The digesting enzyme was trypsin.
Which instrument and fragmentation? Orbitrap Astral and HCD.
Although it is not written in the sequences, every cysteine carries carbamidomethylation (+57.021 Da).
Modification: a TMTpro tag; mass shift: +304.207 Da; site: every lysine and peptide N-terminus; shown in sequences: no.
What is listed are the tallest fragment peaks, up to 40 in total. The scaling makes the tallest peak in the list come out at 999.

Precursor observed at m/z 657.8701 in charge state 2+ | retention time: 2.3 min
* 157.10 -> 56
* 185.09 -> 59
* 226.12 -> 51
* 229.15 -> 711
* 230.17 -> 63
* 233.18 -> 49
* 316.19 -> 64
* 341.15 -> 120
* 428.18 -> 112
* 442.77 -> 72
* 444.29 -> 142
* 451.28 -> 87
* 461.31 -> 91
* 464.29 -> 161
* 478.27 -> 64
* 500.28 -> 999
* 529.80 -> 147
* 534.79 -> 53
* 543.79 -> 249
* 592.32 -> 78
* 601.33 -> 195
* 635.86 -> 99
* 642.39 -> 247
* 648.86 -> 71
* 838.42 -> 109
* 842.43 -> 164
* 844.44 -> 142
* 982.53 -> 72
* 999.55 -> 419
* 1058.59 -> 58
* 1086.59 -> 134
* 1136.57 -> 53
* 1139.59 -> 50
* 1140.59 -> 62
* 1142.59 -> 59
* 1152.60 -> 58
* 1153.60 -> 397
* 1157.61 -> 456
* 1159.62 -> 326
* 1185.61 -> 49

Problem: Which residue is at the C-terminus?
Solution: Leucine or isoleucine [L/I].

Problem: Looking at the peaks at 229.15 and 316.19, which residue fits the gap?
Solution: The spacing of 87.04 matches serine (S), whose residue mass is 87.03.

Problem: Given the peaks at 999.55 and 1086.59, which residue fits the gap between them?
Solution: A difference of 87.04 is observed; it matches serine (S), residue mass 87.03.

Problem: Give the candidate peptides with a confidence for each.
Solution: RPTPQDSPI [98%]

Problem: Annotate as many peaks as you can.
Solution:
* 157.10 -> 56 int(SP-CO)
* 185.09 -> 59 int(SP)
* 226.12 -> 51 int(PQ)
* 229.15 -> 711 y2
* 230.17 -> 63 none
* 233.18 -> 49 none
* 316.19 -> 64 y3
* 341.15 -> 120 int(PQD)
* 428.18 -> 112 int(PQDS)
* 442.77 -> 72 b5^2
* 444.29 -> 142 none
* 451.28 -> 87 none
* 461.31 -> 91 b1
* 464.29 -> 161 none
* 478.27 -> 64 none
* 500.28 -> 999 b6^2
* 529.80 -> 147 none
* 534.79 -> 53 b7-H2O^2
* 543.79 -> 249 b7^2
* 592.32 -> 78 b8^2
* 601.33 -> 195 none
* 635.86 -> 99 none
* 642.39 -> 247 b3-NH3
* 648.86 -> 71 p-H2O^2
* 838.42 -> 109 none
* 842.43 -> 164 none
* 844.44 -> 142 none
* 982.53 -> 72 b6-NH3
* 999.55 -> 419 b6
* 1058.59 -> 58 a7
* 1086.59 -> 134 b7
* 1136.57 -> 53 none
* 1139.59 -> 50 none
* 1140.59 -> 62 none
* 1142.59 -> 59 none
* 1152.60 -> 58 none
* 1153.60 -> 397 none
* 1157.61 -> 456 none
* 1159.62 -> 326 none
* 1185.61 -> 49 none

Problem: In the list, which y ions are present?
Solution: y2 and y3.

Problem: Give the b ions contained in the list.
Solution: b1, b5, b6, b7 and b8.

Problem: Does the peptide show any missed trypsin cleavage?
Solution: The peptide contains none.